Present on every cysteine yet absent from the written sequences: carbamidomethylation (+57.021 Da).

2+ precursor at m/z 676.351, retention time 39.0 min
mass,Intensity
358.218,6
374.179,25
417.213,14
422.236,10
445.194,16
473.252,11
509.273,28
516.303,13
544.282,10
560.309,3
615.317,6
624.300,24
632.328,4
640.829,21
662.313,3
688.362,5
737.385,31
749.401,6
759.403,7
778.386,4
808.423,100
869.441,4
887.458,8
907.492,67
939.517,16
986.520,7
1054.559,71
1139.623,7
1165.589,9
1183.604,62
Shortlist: {"APEFVALDSGAFK": "99%"}
Calculated monoisotopic mass: 1350.6820 Da
Measured neutral mass: 1350.687 Da
Order taken from the database: S9-K13
Fragment annotation:
  509.273 y5
  624.300 y6
  737.385 y7
  808.423 y8
  907.492 y9
  1054.559 y10
  1183.604 y11
  640.829 y12 2+
  544.282 b5
  615.317 b6
  1165.589 y11-H2O

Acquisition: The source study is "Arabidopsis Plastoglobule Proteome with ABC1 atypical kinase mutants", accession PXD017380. The biological source of the sample is Arabidopsis thaliana. Experimental condition: strain: Col-0; time: 2.5 weeks growth; medium: soil, 16 hour photoperiod. Proteins were subjected to digestion with trypsin. Tandem mass spectra were obtained on Q Exactive.